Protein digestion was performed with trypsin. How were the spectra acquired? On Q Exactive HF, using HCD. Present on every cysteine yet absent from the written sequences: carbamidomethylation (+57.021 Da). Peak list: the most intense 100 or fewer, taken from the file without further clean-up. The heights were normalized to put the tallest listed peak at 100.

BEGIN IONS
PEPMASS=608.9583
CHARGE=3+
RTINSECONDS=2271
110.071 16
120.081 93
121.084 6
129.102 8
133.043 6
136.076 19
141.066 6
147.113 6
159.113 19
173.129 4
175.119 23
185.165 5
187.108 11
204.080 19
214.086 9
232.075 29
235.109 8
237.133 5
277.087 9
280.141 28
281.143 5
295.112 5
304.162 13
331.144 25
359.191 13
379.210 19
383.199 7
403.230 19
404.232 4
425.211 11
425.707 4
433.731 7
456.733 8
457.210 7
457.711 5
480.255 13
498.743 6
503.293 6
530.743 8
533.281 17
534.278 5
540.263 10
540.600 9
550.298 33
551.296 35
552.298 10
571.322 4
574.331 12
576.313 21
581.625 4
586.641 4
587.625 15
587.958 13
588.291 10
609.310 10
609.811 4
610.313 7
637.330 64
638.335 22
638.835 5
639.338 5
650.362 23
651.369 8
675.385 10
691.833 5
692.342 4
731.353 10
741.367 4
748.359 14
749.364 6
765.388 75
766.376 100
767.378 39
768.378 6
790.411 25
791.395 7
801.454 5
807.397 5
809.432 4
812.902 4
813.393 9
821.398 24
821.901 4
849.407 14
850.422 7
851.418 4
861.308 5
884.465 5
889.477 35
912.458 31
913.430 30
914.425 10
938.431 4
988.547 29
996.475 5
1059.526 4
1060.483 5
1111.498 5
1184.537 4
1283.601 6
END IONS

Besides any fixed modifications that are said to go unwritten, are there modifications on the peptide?
Yes, as follows: oxidation on M10.

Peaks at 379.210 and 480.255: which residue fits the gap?
The distance between the peaks is 101.045, which fits the residue mass of threonine (T), 101.048.

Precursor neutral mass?
1823.853 Da. Working: subtract the proton mass 1.00728 from the m/z, then multiply by 3.

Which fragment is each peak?
y1 = 175.119 | y2 = 304.162 | y3 = 403.230 | y4 = 550.298 | y5 = 637.330 | y6 = 766.376 | y7^2+ = 457.210 | y8 = 1060.483 | y8^2+ = 530.743 | b3 = 280.141 | b4 = 379.210 | b5 = 480.255 | b6 = 551.296 | b7 = 650.362 | b8 = 765.388 | b8^2+ = 383.199 | b9 = 912.458 | b9^2+ = 456.733 | y6-H2O = 748.359 | y7-CH4SO = 849.407 | y7-CH4SO^2+ = 425.211 | y8-CH4SO = 996.475 | y8-CH4SO^2+ = 498.743 | b6-H2O = 533.281 | a9 = 884.465 | p-CH4SO^3+ = 587.625 | SF internal = 235.109 | HV internal = 237.133 | M[+15.9949]E internal = 277.087 | FM[+15.9949] internal = 295.112 | immonium H = 110.071 | immonium F = 120.081 | immonium F 13C = 121.084 | b3 13C = 281.143 | y3 13C = 404.232 | y7^2+ 13C = 457.711 | b6 13C = 552.298 | p-CH4SO^3+ 13C = 587.958 | p-CH4SO^3+ 13C2 = 588.291 | y5 13C = 638.335 | y5 13C2 = 639.338 | b7 13C = 651.369 | y6-H2O 13C = 749.364 | y6 13C = 767.378 | y6 13C2 = 768.378

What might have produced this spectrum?
AAHVTAVDFM[+15.9949]ESFVER (prob. 0.99)